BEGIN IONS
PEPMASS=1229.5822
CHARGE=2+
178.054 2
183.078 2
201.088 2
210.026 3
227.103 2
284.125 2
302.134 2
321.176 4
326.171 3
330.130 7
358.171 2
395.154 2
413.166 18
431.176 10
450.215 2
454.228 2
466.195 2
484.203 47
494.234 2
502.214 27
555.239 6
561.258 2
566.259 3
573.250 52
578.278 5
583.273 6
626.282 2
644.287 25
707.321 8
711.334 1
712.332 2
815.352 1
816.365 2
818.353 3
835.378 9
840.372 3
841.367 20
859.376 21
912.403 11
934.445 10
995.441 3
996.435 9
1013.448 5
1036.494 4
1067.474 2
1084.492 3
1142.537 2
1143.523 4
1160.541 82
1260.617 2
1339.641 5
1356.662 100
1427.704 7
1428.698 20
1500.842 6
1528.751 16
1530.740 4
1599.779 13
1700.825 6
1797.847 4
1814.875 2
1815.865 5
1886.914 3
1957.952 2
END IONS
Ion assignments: y_3 321.176, y_4 450.215, y_5 578.278, y_6 707.321, y_7 835.378, y_8 934.445, y_10 1160.541, y_12 1356.662, y_13 1427.704, y_14 1528.751, y_15 1599.779, y_16 1700.825, y_17 1814.875, b_2 201.088, b_3 330.130, b_4 431.176, b_5 502.214, b_6 573.250, b_7 644.287, b_9 859.376, y_5-NH3 561.258, y_7-NH3 818.353, y_10-H2O 1142.537, y_10-NH3 1143.523, y_12-NH3 1339.641, y_17-NH3 1797.847, b_2-H2O 183.078, b_4-H2O 413.166, b_5-H2O 484.203, b_6-H2O 555.239, b_7-H2O 626.282, b_9-H2O 841.367, b_10-H2O 912.403, b_11-H2O 1013.448, b_12-H2O 1084.492, a_3 302.134, internal PE 227.103, internal VPE 326.171, internal AANT 358.171, internal PEVQ 454.228, internal PEVQE 583.273, internal PEVQEQ 711.334
Best match: [+42.0106]-SAETAAANTATAPVPEVQEQESSK
Chance of being right: 99%
Other candidates: none close
Modifications: acetylation on the N-terminus
Molecular formula: C101H164N28O43
Calculated mass: 2457.1507 Da
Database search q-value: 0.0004
Protein: RNA-binding protein SRO9 (SRO9, P25567)
Location: 2-25
Species: Saccharomyces cerevisiae
Neutral mass: 2457.150 Da
Residues whose order the peaks leave open: S1-A2, P13-V14, P15-E16, S22-K24

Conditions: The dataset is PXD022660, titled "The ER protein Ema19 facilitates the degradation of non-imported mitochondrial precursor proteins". Organisms in this study: Chlamydomonas reinhardtii and Saccharomyces cerevisiae. Sample conditions: material: cell lysate; medium: full medium with 2% glucose; extract: GFP-Trap co-immunoprecipitation, on-bead tryptic digest. enzyme=trypsin. MS/MS acquired on Q Exactive HF. Fragment m/z values are singly charged equivalents where a charge could be assigned, and as recorded otherwise.